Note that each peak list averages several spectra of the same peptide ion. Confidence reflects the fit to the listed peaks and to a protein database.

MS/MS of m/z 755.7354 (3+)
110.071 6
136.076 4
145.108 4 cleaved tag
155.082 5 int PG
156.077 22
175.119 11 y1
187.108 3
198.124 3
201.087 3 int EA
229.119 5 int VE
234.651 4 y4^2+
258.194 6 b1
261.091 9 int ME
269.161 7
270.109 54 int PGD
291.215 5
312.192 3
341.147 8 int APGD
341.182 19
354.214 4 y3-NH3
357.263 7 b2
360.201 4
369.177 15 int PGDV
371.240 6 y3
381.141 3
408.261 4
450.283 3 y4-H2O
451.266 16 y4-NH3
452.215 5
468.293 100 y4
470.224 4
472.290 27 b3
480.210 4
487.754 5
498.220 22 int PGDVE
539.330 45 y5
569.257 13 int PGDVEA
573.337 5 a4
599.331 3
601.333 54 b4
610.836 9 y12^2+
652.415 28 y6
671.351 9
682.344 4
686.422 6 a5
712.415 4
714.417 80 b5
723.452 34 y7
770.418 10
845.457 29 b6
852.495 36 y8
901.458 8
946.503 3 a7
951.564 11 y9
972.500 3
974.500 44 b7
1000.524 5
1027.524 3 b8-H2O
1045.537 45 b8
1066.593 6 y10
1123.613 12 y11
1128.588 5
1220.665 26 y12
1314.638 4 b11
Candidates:
1. [+144.1021]-LVDELMEAPGDVEALAPPVR	0.99
Elemental formula: C97[13C]3H165N24[15N]O32S; Calculated monoisotopic mass: 2264.1844 Da; Backbone bonds with an ion: 18 of 19; Residues whose order the peaks leave open: P18-V19

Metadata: The sample was obtained from Plasmodium falciparum. How were the ions fragmented? By HCD.